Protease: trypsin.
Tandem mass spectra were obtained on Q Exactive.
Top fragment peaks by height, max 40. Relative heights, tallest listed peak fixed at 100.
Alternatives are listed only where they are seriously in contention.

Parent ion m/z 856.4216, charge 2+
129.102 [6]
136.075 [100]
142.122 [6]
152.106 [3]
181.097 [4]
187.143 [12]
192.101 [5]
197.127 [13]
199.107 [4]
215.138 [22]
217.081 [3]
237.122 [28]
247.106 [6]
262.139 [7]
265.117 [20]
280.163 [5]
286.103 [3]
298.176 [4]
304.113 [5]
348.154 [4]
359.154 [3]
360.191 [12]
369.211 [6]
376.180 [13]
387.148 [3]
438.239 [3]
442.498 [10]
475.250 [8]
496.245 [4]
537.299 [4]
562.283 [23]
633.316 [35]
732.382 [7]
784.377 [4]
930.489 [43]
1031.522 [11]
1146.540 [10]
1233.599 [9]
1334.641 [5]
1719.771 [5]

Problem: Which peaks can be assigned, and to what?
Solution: y2 262.139; y3 376.180; y4 475.250; y5 562.283; y6 633.316; y7 732.382; y9 930.489; y10 1031.522; y12 1233.599; y13 1334.641; b2 215.138; y1-H2O 129.102; y3-NH3 359.154; b2-H2O 197.127; b3-H2O 360.191; a2 187.143; TP-H2O internal 181.097; TP internal 199.107; DT internal 217.081; TY-CO internal 237.122; TY-H2O internal 247.106; TY internal 265.117; PTV-H2O internal 280.163; TSD-H2O internal 286.103; PTV internal 298.176; TSD internal 304.113; PTVA internal 369.211; imm. Y 136.075

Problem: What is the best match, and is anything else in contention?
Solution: LTYTSDTPTVASVNDK (0.99)

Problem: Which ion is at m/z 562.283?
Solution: m/z 562.283 is labelled y5, which refers to the last 5 residues (SVNDK), charge 1+.

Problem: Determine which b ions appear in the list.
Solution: b2.

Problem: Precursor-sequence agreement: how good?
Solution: The theoretical value, m/z 856.4229, yields a relative error of -1.5 ppm.